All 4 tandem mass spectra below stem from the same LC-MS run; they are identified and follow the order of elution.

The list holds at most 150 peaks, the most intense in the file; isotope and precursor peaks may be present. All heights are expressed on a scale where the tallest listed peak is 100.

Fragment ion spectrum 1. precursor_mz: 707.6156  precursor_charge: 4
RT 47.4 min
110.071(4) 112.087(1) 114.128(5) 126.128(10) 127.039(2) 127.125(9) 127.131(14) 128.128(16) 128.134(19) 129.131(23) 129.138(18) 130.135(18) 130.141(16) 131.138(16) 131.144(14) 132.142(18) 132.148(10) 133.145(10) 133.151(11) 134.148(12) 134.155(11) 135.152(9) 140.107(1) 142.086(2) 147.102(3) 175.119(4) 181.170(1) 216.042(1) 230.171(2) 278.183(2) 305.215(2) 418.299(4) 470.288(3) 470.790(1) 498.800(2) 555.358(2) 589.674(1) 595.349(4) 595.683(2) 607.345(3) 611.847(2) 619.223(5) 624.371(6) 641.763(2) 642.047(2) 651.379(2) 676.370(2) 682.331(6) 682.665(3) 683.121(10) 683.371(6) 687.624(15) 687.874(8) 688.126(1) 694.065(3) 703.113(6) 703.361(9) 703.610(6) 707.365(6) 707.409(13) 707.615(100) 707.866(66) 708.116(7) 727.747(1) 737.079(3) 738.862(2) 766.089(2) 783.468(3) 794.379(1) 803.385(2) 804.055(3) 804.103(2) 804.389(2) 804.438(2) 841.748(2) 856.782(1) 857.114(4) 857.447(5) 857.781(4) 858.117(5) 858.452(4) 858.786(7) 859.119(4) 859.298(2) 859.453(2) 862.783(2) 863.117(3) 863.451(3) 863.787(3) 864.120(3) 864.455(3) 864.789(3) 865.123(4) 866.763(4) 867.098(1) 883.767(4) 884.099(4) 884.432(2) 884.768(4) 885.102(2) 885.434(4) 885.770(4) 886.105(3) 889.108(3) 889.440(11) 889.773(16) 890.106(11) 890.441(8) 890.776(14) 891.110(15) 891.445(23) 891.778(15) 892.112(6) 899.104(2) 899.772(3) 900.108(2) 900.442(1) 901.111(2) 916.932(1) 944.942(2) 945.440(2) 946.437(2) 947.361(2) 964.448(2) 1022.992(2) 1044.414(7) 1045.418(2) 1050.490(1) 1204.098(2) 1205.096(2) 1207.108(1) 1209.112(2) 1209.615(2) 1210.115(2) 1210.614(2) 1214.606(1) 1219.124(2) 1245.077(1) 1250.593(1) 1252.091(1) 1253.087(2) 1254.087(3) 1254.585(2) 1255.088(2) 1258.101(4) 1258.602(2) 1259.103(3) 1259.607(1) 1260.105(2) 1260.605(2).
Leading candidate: [TMTpro]-IHIDRGPEEK[TMTpro]PAQESNY[Phospho]R (firm, 99%)
Calculated mass: 2826.4311 Da | Precursor error: +0.8 ppm | Share of listed intensity explained: 62% | Protein match: Sodium-dependent phosphate transporter 2 (SLC20A2, Q08357) | Protein's organism: Homo sapiens
Peak annotations:
175.119 → y1
619.223 → y4
947.361 → y7
1044.414 → y8
738.862 → y9^2
803.385 → y10^2
944.942 → y13^2
1022.992 → y14^2
682.331 → y14^3
804.055 → y17^3
418.299 → b1
555.358 → b2
278.183 → b2^2
783.468 → b4
470.288 → b5^2
498.800 → b6^2
611.847 → b8^2
676.370 → b9^2
595.349 → b10^3
651.379 → b12^3
694.065 → b13^3
737.079 → b14^3
766.089 → b15^3
804.103 → b16^3
794.379 → y10-H2O^2
683.121 → precursor-H3PO4^4
703.113 → precursor-H2O^4
703.361 → precursor-NH3^4
707.615 → precursor^4
110.071 → immonium H
112.087 → immonium R-NH3
216.042 → immonium Y(ph)
305.215 → tag ion
126.128 → reporter
127.125 → reporter
127.131 → reporter
128.128 → reporter
128.134 → reporter
129.131 → reporter
129.138 → reporter
130.135 → reporter
130.141 → reporter
131.138 → reporter
131.144 → reporter
132.142 → reporter
132.148 → reporter
133.145 → reporter
133.151 → reporter
134.148 → reporter
134.155 → reporter
135.152 → reporter
470.790 → b5^2 iso1
595.683 → b10^3 iso1
682.665 → y14^3 iso1
683.371 → precursor-H3PO4^4 iso1
703.610 → precursor-NH3^4 iso1
707.866 → precursor^4 iso1
708.116 → precursor^4 iso2
804.389 → y17^3 iso1
804.438 → b16^3 iso1
945.440 → y13^2 iso1
1045.418 → y8 iso1

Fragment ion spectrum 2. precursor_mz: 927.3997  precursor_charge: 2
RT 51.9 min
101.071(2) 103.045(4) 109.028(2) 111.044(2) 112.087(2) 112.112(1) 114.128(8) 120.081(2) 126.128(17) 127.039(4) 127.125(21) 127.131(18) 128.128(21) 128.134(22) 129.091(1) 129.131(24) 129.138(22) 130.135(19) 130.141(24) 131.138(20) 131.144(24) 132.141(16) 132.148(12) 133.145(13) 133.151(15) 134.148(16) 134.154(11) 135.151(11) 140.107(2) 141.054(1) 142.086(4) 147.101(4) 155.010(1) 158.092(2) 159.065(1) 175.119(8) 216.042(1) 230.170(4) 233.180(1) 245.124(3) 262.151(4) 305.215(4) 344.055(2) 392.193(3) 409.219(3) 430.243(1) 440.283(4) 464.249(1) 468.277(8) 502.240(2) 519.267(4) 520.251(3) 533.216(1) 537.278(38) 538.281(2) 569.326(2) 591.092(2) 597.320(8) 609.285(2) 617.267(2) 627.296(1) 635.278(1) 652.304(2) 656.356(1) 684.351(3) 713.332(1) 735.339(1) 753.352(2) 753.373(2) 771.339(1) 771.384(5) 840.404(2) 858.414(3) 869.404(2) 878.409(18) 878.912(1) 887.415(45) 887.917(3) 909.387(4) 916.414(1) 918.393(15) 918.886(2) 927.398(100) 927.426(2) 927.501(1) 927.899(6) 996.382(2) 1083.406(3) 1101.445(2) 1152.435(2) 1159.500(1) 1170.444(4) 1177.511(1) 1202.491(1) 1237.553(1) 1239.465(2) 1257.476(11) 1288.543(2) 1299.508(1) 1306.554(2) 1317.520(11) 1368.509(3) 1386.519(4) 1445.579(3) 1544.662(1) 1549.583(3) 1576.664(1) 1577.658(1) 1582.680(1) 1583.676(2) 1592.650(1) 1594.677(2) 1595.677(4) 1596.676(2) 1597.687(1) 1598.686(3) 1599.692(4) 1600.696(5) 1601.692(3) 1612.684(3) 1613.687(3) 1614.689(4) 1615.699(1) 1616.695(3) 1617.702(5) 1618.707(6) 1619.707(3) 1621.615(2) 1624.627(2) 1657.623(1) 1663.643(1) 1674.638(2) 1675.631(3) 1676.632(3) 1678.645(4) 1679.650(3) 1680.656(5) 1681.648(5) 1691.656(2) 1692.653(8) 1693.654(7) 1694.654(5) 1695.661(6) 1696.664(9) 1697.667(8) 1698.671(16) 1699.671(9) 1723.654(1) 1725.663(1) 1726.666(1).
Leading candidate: [TMTpro]-YESSSY[Phospho]TDQFSR (firm, 99%)
Calculated mass: 1852.7841 Da | Precursor error: +0.4 ppm | Share of listed intensity explained: 69% | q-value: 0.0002 | Protein match: Tight junction protein 1 (TJP1, Q07157) | Protein's organism: Homo sapiens
Peak annotations:
175.119 → y1
262.151 → y2
409.219 → y3
537.278 → y4
652.304 → y5
753.352 → y6
996.382 → y7
1083.406 → y8
1170.444 → y9
1257.476 → y10
1386.519 → y11
468.277 → b1
597.320 → b2
684.351 → b3
771.384 → b4
858.414 → b5
1101.445 → b6
1202.491 → b7
1317.520 → b8
1445.579 → b9
1592.650 → b10
158.092 → y1-NH3
245.124 → y2-NH3
392.193 → y3-NH3
519.267 → y4-H2O
520.251 → y4-NH3
635.278 → y5-NH3
735.339 → y6-H2O
1152.435 → y9-H2O
1239.465 → y10-H2O
1368.509 → y11-H2O
753.373 → b4-H2O
840.404 → b5-H2O
1299.508 → b8-H2O
440.283 → a1
569.326 → a2
656.356 → a3
878.409 → precursor-H3PO4^2
918.393 → precursor-H2O^2
927.398 → precursor^2
101.071 → immonium Q
112.087 → immonium R-NH3
120.081 → immonium F
216.042 → immonium Y(ph)
305.215 → tag ion
126.128 → reporter
127.125 → reporter
127.131 → reporter
128.128 → reporter
128.134 → reporter
129.131 → reporter
129.138 → reporter
130.135 → reporter
130.141 → reporter
131.138 → reporter
131.144 → reporter
132.141 → reporter
132.148 → reporter
133.145 → reporter
133.151 → reporter
134.148 → reporter
134.154 → reporter
135.151 → reporter
538.281 → y4 iso1
878.912 → precursor-H3PO4^2 iso1
927.899 → precursor^2 iso1

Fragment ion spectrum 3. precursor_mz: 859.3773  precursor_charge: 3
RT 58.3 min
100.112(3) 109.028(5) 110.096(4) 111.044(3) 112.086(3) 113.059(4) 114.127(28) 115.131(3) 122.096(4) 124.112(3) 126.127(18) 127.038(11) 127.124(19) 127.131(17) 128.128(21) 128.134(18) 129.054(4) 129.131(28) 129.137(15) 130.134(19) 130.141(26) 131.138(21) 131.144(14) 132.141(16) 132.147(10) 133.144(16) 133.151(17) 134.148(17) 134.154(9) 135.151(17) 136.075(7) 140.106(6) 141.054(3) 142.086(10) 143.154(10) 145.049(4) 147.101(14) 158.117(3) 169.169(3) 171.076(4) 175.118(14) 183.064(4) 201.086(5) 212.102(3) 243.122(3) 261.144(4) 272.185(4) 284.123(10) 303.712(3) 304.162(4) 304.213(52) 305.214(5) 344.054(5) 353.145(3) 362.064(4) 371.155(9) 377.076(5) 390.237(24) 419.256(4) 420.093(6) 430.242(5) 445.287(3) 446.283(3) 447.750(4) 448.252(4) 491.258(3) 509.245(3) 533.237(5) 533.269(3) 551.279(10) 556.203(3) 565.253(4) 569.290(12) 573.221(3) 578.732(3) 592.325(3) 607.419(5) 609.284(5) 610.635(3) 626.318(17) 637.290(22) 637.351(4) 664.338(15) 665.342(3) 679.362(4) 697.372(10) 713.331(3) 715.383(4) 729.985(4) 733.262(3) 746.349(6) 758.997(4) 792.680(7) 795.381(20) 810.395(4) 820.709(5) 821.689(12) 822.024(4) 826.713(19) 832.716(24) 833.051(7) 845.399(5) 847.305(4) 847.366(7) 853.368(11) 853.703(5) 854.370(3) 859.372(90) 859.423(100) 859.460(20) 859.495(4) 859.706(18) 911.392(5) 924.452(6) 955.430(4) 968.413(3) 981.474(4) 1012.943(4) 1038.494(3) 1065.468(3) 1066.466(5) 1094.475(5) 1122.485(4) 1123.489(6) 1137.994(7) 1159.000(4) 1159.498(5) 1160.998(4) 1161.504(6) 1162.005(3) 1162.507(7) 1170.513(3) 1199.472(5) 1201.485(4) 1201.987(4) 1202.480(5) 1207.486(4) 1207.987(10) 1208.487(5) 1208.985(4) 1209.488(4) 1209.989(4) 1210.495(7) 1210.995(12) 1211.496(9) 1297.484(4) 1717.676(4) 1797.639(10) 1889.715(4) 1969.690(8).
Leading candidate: [Acetyl]-ASTSYDY[Phospho]C[Carbamidomethyl]RVPMEDGDK[TMTpro]R (firm, 99%)
Calculated mass: 2575.1045 Da | Precursor error: +2.2 ppm | Share of listed intensity explained: 48% | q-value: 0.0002 | Protein match: Bone marrow stromal antigen 2 (BST2, Q10589) | Protein's organism: Homo sapiens
Peak annotations:
175.118 → y1
607.419 → y2
304.213 → y2^2
390.237 → y4^2
447.750 → y5^2
626.318 → y8^2
955.430 → y12^2
1012.943 → y13^2
1094.475 → y14^2
1137.994 → y15^2
758.997 → y15^3
792.680 → y16^3
821.689 → y17^3
201.086 → b2
1797.639 → b14
1969.690 → b16
284.123 → b3-H2O
371.155 → b4-H2O
826.713 → precursor-H3PO4^3
853.368 → precursor-H2O^3
859.372 → precursor^3
112.086 → immonium R-NH3
136.075 → immonium Y
305.214 → tag ion
126.127 → reporter
127.124 → reporter
127.131 → reporter
128.128 → reporter
128.134 → reporter
129.131 → reporter
129.137 → reporter
130.134 → reporter
130.141 → reporter
131.138 → reporter
131.144 → reporter
132.141 → reporter
132.147 → reporter
133.144 → reporter
133.151 → reporter
134.148 → reporter
134.154 → reporter
135.151 → reporter
448.252 → y5^2 iso1
822.024 → y17^3 iso1
853.703 → precursor-H2O^3 iso1

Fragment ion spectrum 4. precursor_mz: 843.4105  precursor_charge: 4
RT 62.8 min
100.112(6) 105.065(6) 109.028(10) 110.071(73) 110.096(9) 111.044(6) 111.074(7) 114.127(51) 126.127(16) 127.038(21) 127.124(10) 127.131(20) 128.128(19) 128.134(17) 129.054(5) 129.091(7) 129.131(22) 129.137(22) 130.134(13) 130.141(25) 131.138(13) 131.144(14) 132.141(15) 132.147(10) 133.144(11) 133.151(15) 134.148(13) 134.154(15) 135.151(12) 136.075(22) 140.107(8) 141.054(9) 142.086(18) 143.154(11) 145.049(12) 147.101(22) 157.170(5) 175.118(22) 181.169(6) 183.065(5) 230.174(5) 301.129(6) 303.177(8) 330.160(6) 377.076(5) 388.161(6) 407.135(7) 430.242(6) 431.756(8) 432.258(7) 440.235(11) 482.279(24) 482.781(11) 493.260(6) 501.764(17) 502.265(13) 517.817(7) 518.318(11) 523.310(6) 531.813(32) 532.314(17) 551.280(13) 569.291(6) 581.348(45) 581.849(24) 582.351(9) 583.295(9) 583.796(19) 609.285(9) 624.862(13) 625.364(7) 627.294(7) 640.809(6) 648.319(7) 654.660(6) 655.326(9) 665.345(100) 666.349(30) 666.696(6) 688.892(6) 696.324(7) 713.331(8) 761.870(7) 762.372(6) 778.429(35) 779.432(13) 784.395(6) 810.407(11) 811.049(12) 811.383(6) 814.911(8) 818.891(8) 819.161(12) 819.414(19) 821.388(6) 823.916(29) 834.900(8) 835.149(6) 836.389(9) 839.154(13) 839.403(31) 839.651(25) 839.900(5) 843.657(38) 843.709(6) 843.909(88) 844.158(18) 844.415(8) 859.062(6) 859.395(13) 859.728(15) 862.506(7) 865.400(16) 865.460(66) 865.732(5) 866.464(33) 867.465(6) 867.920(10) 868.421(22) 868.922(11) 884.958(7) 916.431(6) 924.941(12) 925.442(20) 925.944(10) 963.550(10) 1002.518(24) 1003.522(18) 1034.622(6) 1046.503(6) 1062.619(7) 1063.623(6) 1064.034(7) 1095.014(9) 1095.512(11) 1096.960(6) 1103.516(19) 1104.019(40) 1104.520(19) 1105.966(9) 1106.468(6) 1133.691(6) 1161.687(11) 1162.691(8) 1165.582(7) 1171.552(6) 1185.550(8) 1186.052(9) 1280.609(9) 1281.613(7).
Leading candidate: [TMTpro]-RQSSVTVVSQY[Phospho]DNLEDYHSLPQHQR (firm, 99%)
Calculated mass: 3369.6064 Da | Precursor error: +1.9 ppm | Share of listed intensity explained: 64% | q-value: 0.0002 | Protein match: Rho GTPase-activating protein 32 (ARHGAP32, A7KAX9) | Protein's organism: Homo sapiens
Peak annotations:
175.118 → y1
303.177 → y2
440.235 → y3
665.345 → y5
778.429 → y6
865.460 → y7
1002.518 → y8
501.764 → y8^2
1165.582 → y9
583.295 → y9^2
1280.609 → y10
640.809 → y10^2
761.870 → y12^2
818.891 → y13^2
862.506 → b5
431.756 → b5^2
963.550 → b6
482.279 → b6^2
1062.619 → b7
531.813 → b7^2
1161.687 → b8
581.348 → b8^2
624.862 → b9^2
688.892 → b10^2
810.407 → b11^2
867.920 → b12^2
924.941 → b13^2
1103.516 → b16^2
648.319 → y5-NH3
696.324 → y11-H2O^2
1096.960 → y17-NH3^2
916.431 → b13-NH3^2
1095.014 → b16-NH3^2
1034.622 → a7
1133.691 → a8
839.154 → precursor-NH3^4
301.129 → int. YH
388.161 → int. YHS
110.071 → immonium H
136.075 → immonium Y
126.127 → reporter
127.124 → reporter
127.131 → reporter
128.128 → reporter
128.134 → reporter
129.131 → reporter
129.137 → reporter
130.134 → reporter
130.141 → reporter
131.138 → reporter
131.144 → reporter
132.141 → reporter
132.147 → reporter
133.144 → reporter
133.151 → reporter
134.148 → reporter
134.154 → reporter
135.151 → reporter
111.074 → immonium H iso1
432.258 → b5^2 iso1
482.781 → b6^2 iso1
502.265 → y8^2 iso1
532.314 → b7^2 iso1
581.849 → b8^2 iso1
582.351 → b8^2 iso2
625.364 → b9^2 iso1
666.349 → y5 iso1
762.372 → y12^2 iso1
779.432 → y6 iso1
839.403 → precursor-NH3^4 iso1
839.651 → precursor-NH3^4 iso2
839.900 → precursor-NH3^4 iso3
866.464 → y7 iso1
867.465 → y7 iso2
925.442 → b13^2 iso1
925.944 → b13^2 iso2
1003.522 → y8 iso1
1063.623 → b7 iso1
1095.512 → b16-NH3^2 iso1
1104.019 → b16^2 iso1
1104.520 → b16^2 iso2
1162.691 → b8 iso1
1281.613 → y10 iso1

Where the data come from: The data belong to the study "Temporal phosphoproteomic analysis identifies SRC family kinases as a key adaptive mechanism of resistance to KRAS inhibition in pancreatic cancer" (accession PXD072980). Sample origin: Homo sapiens. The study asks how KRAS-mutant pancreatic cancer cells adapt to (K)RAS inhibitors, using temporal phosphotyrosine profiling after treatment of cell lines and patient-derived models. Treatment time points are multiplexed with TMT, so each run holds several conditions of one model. The sample: strain: Panc 04.03; material: pancreatic cancer cells. The proteins underwent trypsin digestion. Mass spectrometer: Orbitrap Exploris 480. Fragmentation method: HCD.